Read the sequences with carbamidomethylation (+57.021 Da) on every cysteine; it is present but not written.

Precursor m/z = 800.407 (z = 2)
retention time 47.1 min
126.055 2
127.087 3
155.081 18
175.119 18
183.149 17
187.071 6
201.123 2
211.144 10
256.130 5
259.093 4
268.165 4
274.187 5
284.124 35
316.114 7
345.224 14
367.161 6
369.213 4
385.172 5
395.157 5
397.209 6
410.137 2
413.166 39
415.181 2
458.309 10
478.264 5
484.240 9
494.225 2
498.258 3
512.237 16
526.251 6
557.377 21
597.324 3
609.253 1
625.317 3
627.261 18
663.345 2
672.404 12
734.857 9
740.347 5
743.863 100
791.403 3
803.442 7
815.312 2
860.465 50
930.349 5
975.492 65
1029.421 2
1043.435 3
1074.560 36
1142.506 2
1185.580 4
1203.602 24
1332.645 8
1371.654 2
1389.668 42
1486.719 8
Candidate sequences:
- IPGEEVDGMDVIAVR | almost certain
Elemental formula: C68H114N18O24S
Calculated mass: 1598.7974 Da
Explained intensity: 92%
Bonds covered: 14 of 14
Organism: Caulobacter vibrioides
Residues the ladder does not order: none
Matched peaks:
| m/z | ion |
|---|---|
| 127.087 | internal PG-CO |
| 155.081 | internal PG |
| 175.119 | y1 |
| 183.149 | a2 |
| 187.071 | internal GE |
| 211.144 | b2 |
| 259.093 | internal EE |
| 268.165 | b3 |
| 274.187 | y2 |
| 284.124 | internal PGE |
| 316.114 | internal GEE |
| 345.224 | y3 |
| 369.213 | a4 |
| 397.209 | b4 |
| 413.166 | internal PGEE |
| 415.181 | internal GEEV |
| 458.309 | y4 |
| 498.258 | a5 |
| 512.237 | internal PGEEV |
| 526.251 | b5 |
| 557.377 | y5 |
| 597.324 | a6 |
| 625.317 | b6 |
| 627.261 | internal PGEEVD |
| 672.404 | y6 |
| 734.857 | y14-H2O++ |
| 740.347 | b7 |
| 743.863 | y14++ |
| 791.403 | precursor-H2O++ |
| 803.442 | y7 |
| 860.465 | y8 |
| 975.492 | y9 |
| 1043.435 | b10 |
| 1074.560 | y10 |
| 1142.506 | b11 |
| 1203.602 | y11 |
| 1332.645 | y12 |
| 1371.654 | y13-H2O |
| 1389.668 | y13 |
| 1486.719 | y14 |

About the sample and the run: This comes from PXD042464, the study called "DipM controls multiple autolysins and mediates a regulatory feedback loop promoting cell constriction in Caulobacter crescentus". Sample: Caulobacter vibrioides. Recorded for this sample: strain: NA1000 derivative; material: cells; extract: anti-FLAG co-immunoprecipitation after formaldehyde crosslinking. The peptides result from digestion with trypsin. Precursors were fragmented using HCD; instrument: Q Exactive Plus.